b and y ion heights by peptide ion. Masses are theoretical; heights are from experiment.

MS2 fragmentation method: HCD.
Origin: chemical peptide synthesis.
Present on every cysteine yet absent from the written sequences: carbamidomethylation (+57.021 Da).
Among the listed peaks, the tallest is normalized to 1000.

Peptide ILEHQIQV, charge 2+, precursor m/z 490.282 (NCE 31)
<pre>
(118.086) 200 [y1]
(227.175) 160 [b2]
(246.145) 100 [y2]
(311.171) 120 [b5++]
(356.218) 10 [b3]
(367.713) 40 [b6++]
(431.743) 20 [b7++]
(487.287) 10 [y4]
(493.277) 160 [b4]
(621.336) 1000 [b5]
(624.346) 40 [y5]
(734.420) 490 [b6]
(753.389) 50 [y6]
(862.478) 90 [b7]
(866.473) 60 [y7]
</pre>

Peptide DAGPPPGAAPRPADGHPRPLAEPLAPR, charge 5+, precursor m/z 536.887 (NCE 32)
<pre>
(175.119) 40 [y1]
(187.071) 290 [b2]
(244.093) 70 [b3]
(272.172) 70 [y2]
(277.176) 180 [y5++]
(341.146) 30 [b4]
(343.209) 140 [y3]
(456.293) 110 [y4]
(470.937) 20 [y13+++]
(494.254) 20 [b11++]
(542.780) 20 [b12++]
(553.346) 270 [y5]
(565.309) 10 [y16+++]
(608.862) 180 [y11++]
(649.694) 50 [y18+++]
(673.373) 30 [y19+++]
(697.052) 50 [y20+++]
(705.902) 260 [y13++]
(716.059) 270 [y21+++]
(748.410) 1000 [y22+++]
(753.425) 10 [y7]
(780.761) 760 [y23+++]
(847.460) 60 [y16++]
(963.562) 40 [y9]
</pre>

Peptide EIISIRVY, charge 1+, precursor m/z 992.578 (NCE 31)
<pre>
(243.134) 450 [b2]
(356.218) 190 [b3]
(437.251) 160 [y3]
(443.250) 220 [b4]
(550.335) 120 [y4]
(637.367) 120 [y5]
(712.435) 1000 [b6]
(811.504) 350 [b7]
(863.535) 450 [y7]
</pre>

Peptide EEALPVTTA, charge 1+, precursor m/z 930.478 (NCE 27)
<pre>
(259.092) 30 [b2]
(292.150) 110 [y3]
(330.130) 210 [b3]
(443.214) 90 [b4]
(488.271) 1000 [y5]
(540.266) 40 [b5]
(601.356) 60 [y6]
(639.335) 60 [b6]
(740.383) 40 [b7]
(841.430) 30 [b8]
</pre>

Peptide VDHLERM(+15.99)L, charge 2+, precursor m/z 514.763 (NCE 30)
<pre>
(132.102) 20 [y1]
(215.103) 60 [b2]
(279.137) 20 [y2]
(352.162) 410 [b3]
(407.716) 1000 [y6++]
(435.238) 70 [y3]
(449.216) 160 [b7++]
(465.229) 550 [y7++]
(564.281) 320 [y4]
(594.288) 30 [b5]
(677.365) 420 [y5]
(814.424) 100 [y6]
(929.451) 50 [y7]
</pre>